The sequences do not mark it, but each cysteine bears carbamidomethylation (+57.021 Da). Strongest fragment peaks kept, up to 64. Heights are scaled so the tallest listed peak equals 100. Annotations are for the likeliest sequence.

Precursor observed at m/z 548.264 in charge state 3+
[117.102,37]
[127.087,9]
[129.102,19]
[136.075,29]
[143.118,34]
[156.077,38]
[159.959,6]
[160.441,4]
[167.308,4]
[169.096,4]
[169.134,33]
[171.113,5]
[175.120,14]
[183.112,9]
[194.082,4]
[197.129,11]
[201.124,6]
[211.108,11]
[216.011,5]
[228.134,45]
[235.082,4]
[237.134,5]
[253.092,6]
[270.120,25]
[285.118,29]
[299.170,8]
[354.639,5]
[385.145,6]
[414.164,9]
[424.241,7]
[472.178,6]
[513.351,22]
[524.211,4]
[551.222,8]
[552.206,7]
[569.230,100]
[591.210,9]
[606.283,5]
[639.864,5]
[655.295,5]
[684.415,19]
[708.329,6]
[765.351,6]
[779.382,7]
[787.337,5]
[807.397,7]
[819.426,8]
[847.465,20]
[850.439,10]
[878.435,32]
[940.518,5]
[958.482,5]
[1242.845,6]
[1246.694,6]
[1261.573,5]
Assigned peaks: none made
Match: not identified

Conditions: The origin of the sample is Homo sapiens. Conditions of this sample: material: cerebrospinal fluid. Digest: trypsin. MS instrument: Q Exactive. Charge deconvolution was applied to those fragments whose charge was readable.